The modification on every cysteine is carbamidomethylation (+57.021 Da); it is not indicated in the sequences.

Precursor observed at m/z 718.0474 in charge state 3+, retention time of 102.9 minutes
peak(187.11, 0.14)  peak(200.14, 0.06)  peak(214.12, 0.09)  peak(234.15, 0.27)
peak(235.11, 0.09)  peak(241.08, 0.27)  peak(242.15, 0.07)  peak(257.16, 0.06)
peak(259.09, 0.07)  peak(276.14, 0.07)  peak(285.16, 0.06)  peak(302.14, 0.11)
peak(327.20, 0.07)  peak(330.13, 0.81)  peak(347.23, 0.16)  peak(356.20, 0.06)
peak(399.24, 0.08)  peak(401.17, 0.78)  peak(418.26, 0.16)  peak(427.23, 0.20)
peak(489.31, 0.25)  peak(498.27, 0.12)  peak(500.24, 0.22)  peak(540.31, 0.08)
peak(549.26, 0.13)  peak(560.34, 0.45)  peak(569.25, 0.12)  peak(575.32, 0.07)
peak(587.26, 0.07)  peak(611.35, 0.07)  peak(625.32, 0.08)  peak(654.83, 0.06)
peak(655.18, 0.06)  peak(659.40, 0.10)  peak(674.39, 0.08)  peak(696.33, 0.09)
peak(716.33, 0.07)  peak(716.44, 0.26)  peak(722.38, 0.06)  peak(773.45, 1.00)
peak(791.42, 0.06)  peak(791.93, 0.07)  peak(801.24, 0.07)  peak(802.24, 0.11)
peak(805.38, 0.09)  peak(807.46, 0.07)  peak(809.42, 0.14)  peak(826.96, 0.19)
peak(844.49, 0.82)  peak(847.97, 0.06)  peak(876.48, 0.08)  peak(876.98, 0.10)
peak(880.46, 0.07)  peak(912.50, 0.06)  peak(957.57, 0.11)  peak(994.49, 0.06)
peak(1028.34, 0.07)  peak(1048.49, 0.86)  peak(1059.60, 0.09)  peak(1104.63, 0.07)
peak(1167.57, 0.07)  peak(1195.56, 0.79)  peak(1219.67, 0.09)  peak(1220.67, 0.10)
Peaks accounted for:
* 234.15 = y2 +SK
* 347.23 = y3 +I
* 418.26 = y4 +A
* 489.31 = y5 +A
* 560.34 = y6 +A
* 659.40 = y7 +V
* 716.44 = y8 +G
* 773.45 = y9 +G
* 844.49 = y10 +A
* 957.57 = y11 +L
* 1104.63 = y12 +F
* 1219.67 = y13 +D
* 674.39 = y14(2+) +K
* 826.96 = y17(2+) +SFA
* 876.48 = y18(2+) +V
* 259.09 = b2 +(+42.01)-TD
* 330.13 = b3 +A
* 401.17 = b4 +A
* 500.24 = b5 +V
* 587.26 = b6 +S
* 805.38 = b8 +FA
* 1048.49 = b10 +KD
* 1195.56 = b11 +F
* 654.83 = b12(2+) +L
* 241.08 = b2-H2O
* 569.25 = b6-H2O
* 716.33 = b7-H2O
* 302.14 = a3
* 1167.57 = a11
* 187.11 = int VS
* 200.14 = int AK
* 214.12 = int GGV
* 235.11 = int SF
* 242.15 = int AAV
* 285.16 = int AGGV
* 327.20 = int AAAI
* 876.98 = y18(2+) iso1
* 1220.67 = y13 iso1
Peptide candidates:
* (+42.01)-TDAAVSFAKDFLAGGVAAAISK (confident, 99%)
Error: -0.4 ppm; Share of listed intensity explained: 81%; Bond coverage: 18 of 21; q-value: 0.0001; Source protein: ADP/ATP translocase 2 (SLC25A5, P05141); Neutral mass: 2151.120 Da; Order not shown by the fragments: T1-D2, F7-A8, S21-K22

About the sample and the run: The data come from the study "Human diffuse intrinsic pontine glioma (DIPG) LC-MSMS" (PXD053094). organism=Homo sapiens. Recorded for this sample: material: anti-Flag immunoprecipitate from whole-cell lysate; extract: Flag affinity pull-down, SDS-PAGE gel bands. The protease here was trypsin. Measured on Q Exactive HF (HCD).